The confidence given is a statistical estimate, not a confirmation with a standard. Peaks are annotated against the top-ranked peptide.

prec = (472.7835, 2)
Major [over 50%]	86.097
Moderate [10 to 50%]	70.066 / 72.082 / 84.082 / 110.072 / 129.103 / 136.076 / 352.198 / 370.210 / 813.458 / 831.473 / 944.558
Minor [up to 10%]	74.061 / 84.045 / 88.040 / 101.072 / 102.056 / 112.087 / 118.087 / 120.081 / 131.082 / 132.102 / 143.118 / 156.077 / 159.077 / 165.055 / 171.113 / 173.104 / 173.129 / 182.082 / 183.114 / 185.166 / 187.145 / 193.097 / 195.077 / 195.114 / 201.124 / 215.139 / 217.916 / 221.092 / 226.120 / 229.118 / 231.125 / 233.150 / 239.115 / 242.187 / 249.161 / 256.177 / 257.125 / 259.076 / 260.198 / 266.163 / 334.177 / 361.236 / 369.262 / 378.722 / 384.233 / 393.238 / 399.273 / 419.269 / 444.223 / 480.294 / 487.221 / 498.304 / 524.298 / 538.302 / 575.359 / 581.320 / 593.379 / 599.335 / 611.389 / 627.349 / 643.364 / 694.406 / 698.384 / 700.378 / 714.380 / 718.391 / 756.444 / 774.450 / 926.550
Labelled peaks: 74.061: imm T | 84.082: imm K-NH3 | 86.097: imm L/I | 110.072: imm H | 132.102: y1 | 136.076: imm Y | 143.118: a2 | 171.113: b2 | 193.097: int GY-CO | 215.139: y2-H2O | 221.092: int GY | 233.150: y2 | 239.115: int HT | 242.187: int LK | 266.163: int KH | 334.177: b3 | 352.198: y3-H2O | 370.210: y3 | 378.722: y6-H2O²⁺ | 480.294: y4-H2O | 498.304: y4 | 575.359: b5 | 593.379: y5-H2O | 611.389: y5 | 694.406: b6-H2O | 756.444: y6-H2O | 774.450: y6 | 813.458: b7 | 831.473: y7 | 944.558: precursor
Sequence: LGYLKHTL
Conf.: firm, 99%
Modified residues: none
Theoretical neutral mass: 943.5491 Da
Explained intensity: 66%
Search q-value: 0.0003
Organism: Homo sapiens
Residues the ladder does not order: none

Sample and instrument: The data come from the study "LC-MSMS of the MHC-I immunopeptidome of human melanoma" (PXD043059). Species: Homo sapiens. Conditions of this sample: extract: MHC class I immunoprecipitated peptides. Undigested sample; no protease applied. For these measurements the instrument was orbitrap.